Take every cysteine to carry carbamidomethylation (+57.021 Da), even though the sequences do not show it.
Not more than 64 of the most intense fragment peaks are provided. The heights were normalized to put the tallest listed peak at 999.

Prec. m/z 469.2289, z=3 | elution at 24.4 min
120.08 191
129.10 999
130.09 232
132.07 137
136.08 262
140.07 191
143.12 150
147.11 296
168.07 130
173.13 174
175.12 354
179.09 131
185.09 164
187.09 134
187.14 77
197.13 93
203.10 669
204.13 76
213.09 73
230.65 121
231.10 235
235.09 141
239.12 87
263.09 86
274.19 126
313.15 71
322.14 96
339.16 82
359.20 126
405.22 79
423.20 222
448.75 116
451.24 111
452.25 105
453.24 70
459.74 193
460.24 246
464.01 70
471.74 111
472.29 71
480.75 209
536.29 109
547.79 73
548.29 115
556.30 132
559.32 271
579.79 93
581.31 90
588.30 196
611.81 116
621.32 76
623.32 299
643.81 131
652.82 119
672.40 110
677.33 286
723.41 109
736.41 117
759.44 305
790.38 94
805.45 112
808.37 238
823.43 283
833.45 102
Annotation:
  175.12 y1
  203.10 a2
  213.09 b2-H2O
  231.10 b2
  359.20 y3-CH4SO
  423.20 y3
  448.75 y8-CH4SO++
  471.74 y8-H2O++
  472.29 y4-CH4SO
  480.75 y8++
  536.29 y4
  556.30 y10-CH4SO++
  559.32 y5-CH4SO
  579.79 y10-NH3++
  588.30 y10++
  623.32 y5
  643.81 y11-H2O++
  652.82 y11++
  672.40 y6-CH4SO
  736.41 y6
  759.44 y7-CH4SO
  823.43 y7
Proposed peptides:
#1 TENTHSLSLTM(+15.99)R (confidence 0.99)
Modified residues: oxidation on M11 | Elemental formula: C56H96N18O22S | Calculated mass: 1404.6667 Da | Mass error: -1.3 ppm | Bonds covered: 9 of 11 | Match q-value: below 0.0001 | Taxon: Dicentrarchus labrax | Measured neutral mass: 1404.665 Da

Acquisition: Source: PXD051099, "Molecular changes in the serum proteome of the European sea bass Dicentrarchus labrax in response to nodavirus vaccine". Sampled organism(s): Dicentrarchus labrax. Sample conditions: material: blood serum. The digesting enzyme was trypsin. Note that the instrument was Orbitrap Exploris 480.